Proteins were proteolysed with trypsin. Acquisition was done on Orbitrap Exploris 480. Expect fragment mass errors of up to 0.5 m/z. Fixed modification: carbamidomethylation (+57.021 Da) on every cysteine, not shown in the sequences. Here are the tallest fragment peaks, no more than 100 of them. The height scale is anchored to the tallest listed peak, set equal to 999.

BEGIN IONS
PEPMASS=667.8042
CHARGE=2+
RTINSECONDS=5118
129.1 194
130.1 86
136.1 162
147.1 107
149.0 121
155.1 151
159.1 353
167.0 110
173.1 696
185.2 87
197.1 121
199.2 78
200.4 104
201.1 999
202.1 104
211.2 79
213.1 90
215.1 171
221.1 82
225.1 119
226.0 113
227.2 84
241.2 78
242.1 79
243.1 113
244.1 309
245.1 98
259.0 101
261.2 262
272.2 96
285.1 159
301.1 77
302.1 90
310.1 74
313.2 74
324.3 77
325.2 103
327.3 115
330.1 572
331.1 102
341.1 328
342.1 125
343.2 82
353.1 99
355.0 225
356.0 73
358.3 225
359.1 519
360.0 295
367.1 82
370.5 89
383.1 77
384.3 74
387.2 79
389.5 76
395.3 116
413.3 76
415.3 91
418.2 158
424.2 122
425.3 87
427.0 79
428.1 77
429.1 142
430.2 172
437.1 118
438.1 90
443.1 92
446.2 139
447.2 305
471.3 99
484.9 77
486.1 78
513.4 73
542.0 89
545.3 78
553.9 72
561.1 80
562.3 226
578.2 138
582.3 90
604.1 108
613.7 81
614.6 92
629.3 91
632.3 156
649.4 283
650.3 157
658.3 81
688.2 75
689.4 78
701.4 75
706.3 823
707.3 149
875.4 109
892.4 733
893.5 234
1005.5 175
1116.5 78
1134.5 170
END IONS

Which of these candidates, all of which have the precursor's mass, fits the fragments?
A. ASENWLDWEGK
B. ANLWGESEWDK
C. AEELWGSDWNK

C fits best.

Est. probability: 99%
Labelled peaks: 201.1 = b(2) | 706.3 = y(6) | 892.4 = y(7) | 173.1 = a(2) | 330.1 = b(3) | 159.1 = imm(W) | 244.1 = y(2)-NH3 | 447.2 = y(3) | 649.4 = y(5) | 261.2 = y(2) | 893.5 = y(7) isotope | 562.3 = y(4) | 129.1 = y(1)-H2O | 1005.5 = y(8) | 430.2 = y(3)-NH3 | 1134.5 = y(9) | 650.3 = y(5) isotope | 632.3 = y(5)-NH3 or y(10)(2+) | 707.3 = y(6) isotope | 875.4 = y(7)-NH3 | 147.1 = y(1) | 325.2 = y(5)(2+) | 443.1 = b(4) | 629.3 = b(5) | 415.3 = a(4) | 302.1 = a(3) | 1116.5 = y(9)-H2O | 545.3 = y(4)-NH3 | 689.4 = y(6)-NH3 | 313.2 = b(3)-NH3